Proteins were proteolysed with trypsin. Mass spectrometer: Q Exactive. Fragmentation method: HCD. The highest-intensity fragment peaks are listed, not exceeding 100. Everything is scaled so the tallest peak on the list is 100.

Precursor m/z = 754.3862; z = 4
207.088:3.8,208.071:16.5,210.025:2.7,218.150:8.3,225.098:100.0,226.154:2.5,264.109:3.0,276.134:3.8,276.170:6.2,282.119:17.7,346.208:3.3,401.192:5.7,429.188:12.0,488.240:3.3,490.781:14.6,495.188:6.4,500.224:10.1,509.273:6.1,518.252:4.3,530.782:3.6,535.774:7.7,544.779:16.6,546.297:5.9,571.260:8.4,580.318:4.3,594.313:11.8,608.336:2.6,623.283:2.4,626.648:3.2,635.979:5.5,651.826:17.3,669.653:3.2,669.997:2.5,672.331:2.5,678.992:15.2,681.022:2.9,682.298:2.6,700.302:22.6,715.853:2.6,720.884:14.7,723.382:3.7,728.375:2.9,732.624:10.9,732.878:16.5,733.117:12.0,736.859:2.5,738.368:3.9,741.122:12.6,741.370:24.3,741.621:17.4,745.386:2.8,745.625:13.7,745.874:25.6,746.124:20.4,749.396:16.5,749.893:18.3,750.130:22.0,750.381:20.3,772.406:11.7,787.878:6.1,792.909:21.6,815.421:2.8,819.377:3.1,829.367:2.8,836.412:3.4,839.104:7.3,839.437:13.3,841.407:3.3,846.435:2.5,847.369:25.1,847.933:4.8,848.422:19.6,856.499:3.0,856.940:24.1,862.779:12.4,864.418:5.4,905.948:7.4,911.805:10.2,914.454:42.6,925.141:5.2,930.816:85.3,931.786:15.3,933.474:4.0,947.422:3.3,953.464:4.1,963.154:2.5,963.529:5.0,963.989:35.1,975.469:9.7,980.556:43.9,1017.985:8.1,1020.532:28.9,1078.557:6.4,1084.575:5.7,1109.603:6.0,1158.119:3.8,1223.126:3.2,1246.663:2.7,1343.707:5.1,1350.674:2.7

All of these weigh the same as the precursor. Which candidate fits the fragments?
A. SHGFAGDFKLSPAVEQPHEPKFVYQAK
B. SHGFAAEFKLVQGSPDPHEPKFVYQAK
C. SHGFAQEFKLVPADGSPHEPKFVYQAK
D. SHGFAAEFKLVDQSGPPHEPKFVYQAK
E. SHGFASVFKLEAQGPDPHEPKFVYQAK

Chosen: D (SHGFAAEFKLVDQSGPPHEPKFVYQAK).

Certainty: very strong
Annotation: 207.088: b2-H2O | 218.150: y2 | 225.098: b2 | 226.154: int PK | 264.109: b3-H2O | 276.134: int GFA | 276.170: int FK | 282.119: b3 | 346.208: y3 | 401.192: a4 | 429.188: b4 | 488.240: b9++ | 490.781: y8++ | 500.224: b5 | 509.273: y4 | 535.774: b10-H2O++ | 544.779: b10++ | 546.297: y9-H2O++ | 571.260: b6 | 594.313: b11++ | 608.336: y5 | 635.979: b18+++ | 651.826: b12++ | 678.992: b19+++ | 682.298: b7-H2O | 700.302: b7 | 715.853: b13++ | 720.884: y12++ | 723.382: y19+++ | 732.624: y26++++ | 732.878: y26++++ iso1 | 749.396: y13++ | 749.893: y13++ iso1 | 750.130: p-NH3++++ | 750.381: p-NH3++++ iso1 | 772.406: y20+++ | 787.878: b15++ | 792.909: y14++ | 815.421: y21+++ | 819.377: a8 | 829.367: b8-H2O | 836.412: b16++ | 839.104: y22+++ | 839.437: y22+++ iso1 | 847.369: b8 | 847.933: y15-H2O++ | 848.422: y15-NH3++ | 856.940: y15++ | 862.779: y23+++ | 905.948: y16-NH3++ | 911.805: y24+++ | 914.454: y16++ | 930.816: y25+++ | 953.464: b18++ | 963.529: y8-NH3 | 963.989: y17++ | 975.469: b9 | 980.556: y8 | 1017.985: b19++ | 1020.532: y18++ | 1084.575: y19++ | 1109.603: y9 | 1158.119: y20++ | 1246.663: y10 | 1343.707: y11